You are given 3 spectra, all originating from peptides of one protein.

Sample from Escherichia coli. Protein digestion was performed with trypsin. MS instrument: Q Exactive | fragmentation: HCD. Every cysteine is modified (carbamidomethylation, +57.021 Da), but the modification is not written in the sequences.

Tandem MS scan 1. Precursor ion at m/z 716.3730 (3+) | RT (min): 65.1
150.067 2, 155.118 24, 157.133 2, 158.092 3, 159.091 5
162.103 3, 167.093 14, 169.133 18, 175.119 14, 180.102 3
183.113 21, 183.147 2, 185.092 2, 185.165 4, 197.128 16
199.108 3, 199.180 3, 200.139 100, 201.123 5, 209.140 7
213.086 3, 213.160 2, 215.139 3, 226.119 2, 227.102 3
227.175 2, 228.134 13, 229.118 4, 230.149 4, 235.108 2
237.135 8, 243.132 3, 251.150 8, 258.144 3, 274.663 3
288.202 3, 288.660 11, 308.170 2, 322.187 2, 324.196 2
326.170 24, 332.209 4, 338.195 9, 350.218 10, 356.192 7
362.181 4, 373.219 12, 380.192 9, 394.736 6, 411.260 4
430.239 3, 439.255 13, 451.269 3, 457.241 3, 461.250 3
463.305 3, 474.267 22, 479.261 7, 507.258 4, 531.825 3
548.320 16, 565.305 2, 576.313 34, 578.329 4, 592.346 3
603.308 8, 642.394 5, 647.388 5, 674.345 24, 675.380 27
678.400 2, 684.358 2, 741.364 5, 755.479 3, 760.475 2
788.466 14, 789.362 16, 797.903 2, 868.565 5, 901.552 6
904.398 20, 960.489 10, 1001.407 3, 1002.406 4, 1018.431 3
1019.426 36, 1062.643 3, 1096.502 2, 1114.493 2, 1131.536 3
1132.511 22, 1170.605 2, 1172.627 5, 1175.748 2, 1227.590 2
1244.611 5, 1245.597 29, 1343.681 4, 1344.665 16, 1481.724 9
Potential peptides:
1. NIPVELHVLLN[Deamidated]DDAETPTR (prob. 99%)
Assigned peaks: 200.14 is a2, 1019.43 is y9, 576.31 is int. PVELH, 1245.60 is y11, 675.38 is int. PVELHV, 326.17 is int. PVE, 674.35 is y6, 1132.51 is y10, 474.27 is y4, 904.40 is y8, 169.13 is int. PV-CO, 197.13 is int. PV, 1344.67 is y12, 175.12 is y1, 228.13 is b2, 439.26 is int. IPVE, 373.22 is y3, 350.22 is int. LHV, 960.49 is y17²⁺, 380.19 is int. ELH, 1481.72 is y13, 251.15 is int. LH, 237.14 is int. HV, 603.31 is y5, 479.26 is int. VELH, 209.14 is int. HV-CO, 356.19 is y3-NH3, 741.36 is y13²⁺, 201.12 is int. VE-CO, 362.18 is int. ELH-H2O, 229.12 is int. VE, 1002.41 is y9-NH3, 185.17 is int. VL-CO, 215.14 is int. EL-CO, 199.11 is int. TP, 463.31 is int. LHVL, 199.18 is int. LL-CO, 158.09 is y1-NH3, 457.24 is y4-NH3, 1001.41 is y9-H2O, 243.13 is int. EL, 797.90 is y14²⁺, 1114.49 is y10-H2O, 1227.59 is y11-H2O, 213.16 is int. VL, 227.18 is int. LL

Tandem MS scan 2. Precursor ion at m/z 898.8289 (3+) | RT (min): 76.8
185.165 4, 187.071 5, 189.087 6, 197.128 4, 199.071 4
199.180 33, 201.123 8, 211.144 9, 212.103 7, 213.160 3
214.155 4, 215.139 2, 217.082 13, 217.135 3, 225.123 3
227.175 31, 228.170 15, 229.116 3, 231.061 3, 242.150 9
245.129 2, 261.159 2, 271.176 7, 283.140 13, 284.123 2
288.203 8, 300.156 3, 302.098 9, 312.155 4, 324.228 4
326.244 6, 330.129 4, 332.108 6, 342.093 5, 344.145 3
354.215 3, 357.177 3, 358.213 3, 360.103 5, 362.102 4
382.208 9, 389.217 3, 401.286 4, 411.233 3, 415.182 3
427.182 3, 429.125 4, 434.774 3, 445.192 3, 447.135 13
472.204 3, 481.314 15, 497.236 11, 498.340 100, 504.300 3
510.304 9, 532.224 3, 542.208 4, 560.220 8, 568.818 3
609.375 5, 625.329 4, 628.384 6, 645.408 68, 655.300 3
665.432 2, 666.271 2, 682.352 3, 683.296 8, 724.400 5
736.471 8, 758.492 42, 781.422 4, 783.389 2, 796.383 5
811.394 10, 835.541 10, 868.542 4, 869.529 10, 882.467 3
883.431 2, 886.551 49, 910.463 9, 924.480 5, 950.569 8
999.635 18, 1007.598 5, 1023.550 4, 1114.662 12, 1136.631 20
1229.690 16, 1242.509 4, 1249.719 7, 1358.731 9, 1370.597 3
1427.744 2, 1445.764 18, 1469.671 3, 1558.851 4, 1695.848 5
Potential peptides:
1. LIVKPNAVN[Deamidated]GELSEDDIQLFPLLR (prob. 99%)
Assigned peaks: 498.34 is y4, 645.41 is y5, 886.55 is y7, 758.49 is y6, 199.18 is a2, 227.18 is b2, 1136.63 is b11, 1445.76 is y12, 999.64 is y8, 1229.69 is y10, 228.17 is int. VK, 481.31 is y4-NH3, 283.14 is int. PNA, 447.14 is int. SEDD, 217.08 is int. SE, 1114.66 is y9, 497.24 is int. PNAVN[Deamidated], 869.53 is y7-NH3, 835.54 is b8, 211.14 is int. PL, 302.10 is int. N[Deamidated]GE, 382.21 is int. PNAV, 1358.73 is y11, 242.15 is int. IQ, 201.12 is int. LS, 736.47 is b7, 288.20 is y2, 950.57 is b9, 212.10 is int. PN, 271.18 is y2-NH3, 1249.72 is b12, 326.24 is b3, 332.11 is int. SED, 189.09 is int. SE-CO, 628.38 is y5-NH3, 360.10 is int. EDD, 724.40 is b14-H2O²⁺, 1695.85 is b16, 187.07 is int. GE, 342.09 is int. EDD-H2O, 324.23 is int. PLL, 401.29 is y3, 214.16 is int. IQ-CO, 185.17 is int. IV-CO, 199.07 is int. SE-H2O, 1558.85 is y13, 415.18 is int. N[Deamidated]GEL, 411.23 is int. KPNA, 231.06 is int. DD, 357.18 is int. DIQ, 568.82 is b11²⁺, 229.12 is int. DI, 445.19 is int. LSED, 472.20 is int. DDIQ, 344.15 is int. DDI, 358.21 is int. LFP, 213.16 is int. IV, 504.30 is b10²⁺, 389.22 is int. QLF, 300.16 is int. GEL, 217.14 is int. FP-CO, 1427.74 is y12-H2O, 245.13 is int. FP, 665.43 is b6, 261.16 is int. LF

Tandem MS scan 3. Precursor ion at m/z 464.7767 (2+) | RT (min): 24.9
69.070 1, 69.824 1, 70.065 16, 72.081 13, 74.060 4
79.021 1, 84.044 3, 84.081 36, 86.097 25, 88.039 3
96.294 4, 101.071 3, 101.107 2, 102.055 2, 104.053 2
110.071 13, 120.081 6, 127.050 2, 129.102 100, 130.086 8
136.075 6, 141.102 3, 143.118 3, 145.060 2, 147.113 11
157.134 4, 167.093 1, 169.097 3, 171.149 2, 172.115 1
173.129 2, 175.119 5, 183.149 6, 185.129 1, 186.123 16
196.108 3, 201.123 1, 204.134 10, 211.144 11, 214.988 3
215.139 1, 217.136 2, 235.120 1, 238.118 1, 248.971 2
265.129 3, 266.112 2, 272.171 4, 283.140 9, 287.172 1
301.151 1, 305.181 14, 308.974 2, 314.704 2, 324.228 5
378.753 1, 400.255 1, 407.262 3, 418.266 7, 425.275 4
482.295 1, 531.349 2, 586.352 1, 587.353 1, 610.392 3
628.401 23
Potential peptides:
1. DGKPLLTGK (prob. 99%)
Assigned peaks: 129.10 is y1-H2O, 84.08 is immonium K-NH3, 86.10 is immonium L/I, 628.40 is y6, 70.07 is immonium P, 186.12 is y2-H2O, 305.18 is y3, 147.11 is y1, 204.13 is y2, 283.14 is b3-H2O, 130.09 is y1-NH3, 418.27 is y4, 324.23 is int. PLL, 74.06 is immonium T, 425.28 is int. PLLT, 407.26 is y8²⁺, 88.04 is a1, 610.39 is y6-H2O, 531.35 is y5, 314.70 is y6²⁺, 101.11 is immonium K, 145.06 is a2, 287.17 is y3-H2O, 400.26 is y4-H2O, 482.30 is int. PLLTG, 378.75 is y7²⁺, 201.12 is y4-NH3²⁺, 301.15 is b3

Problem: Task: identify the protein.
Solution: Glutaredoxin 2 (grxB, P0AC61).

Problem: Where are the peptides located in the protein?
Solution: NIPVELHVLLNDDAETPTR (23-41), DGKPLLTGK (73-81), LIVKPNAVNGELSEDDIQLFPLLR (157-180).

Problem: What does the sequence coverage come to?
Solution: Residues covered: 52; residues in the protein: 215; coverage: 24%.